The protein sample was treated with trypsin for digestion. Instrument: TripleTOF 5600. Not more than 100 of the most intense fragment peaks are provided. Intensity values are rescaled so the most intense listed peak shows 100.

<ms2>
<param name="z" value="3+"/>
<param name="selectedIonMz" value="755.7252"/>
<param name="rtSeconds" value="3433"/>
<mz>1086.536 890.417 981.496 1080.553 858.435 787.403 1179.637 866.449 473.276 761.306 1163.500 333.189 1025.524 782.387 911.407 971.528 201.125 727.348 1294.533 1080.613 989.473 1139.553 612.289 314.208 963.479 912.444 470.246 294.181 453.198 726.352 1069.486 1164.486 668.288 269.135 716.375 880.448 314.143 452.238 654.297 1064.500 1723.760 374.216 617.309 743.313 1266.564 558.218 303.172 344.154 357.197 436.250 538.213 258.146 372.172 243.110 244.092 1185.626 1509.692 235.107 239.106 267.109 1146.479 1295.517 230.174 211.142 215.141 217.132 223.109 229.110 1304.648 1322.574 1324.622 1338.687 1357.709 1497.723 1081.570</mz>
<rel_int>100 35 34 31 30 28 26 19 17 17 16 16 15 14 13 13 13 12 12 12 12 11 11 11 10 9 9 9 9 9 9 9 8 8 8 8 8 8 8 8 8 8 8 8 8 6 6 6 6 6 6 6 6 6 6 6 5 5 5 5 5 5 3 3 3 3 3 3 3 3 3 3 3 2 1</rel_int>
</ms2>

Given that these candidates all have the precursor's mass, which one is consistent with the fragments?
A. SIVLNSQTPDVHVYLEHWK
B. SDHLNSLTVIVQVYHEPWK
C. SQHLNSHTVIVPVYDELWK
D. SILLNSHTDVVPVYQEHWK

D, which is SILLNSHTDVVPVYQEHWK. b and y ions with a match: 3 for A, 6 for B, 2 for C and 12 for D.

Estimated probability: 0.99
Ion assignments:
1086.54: y8
890.42: y6
981.50: b9
1080.55: b10
1179.64: b11
333.19: y2
201.13: b2
727.35: y5
989.47: y7
314.21: b3
963.48: b9-H2O
470.25: y3
452.24: y3-H2O
374.22: b7-H2O++
1185.63: y9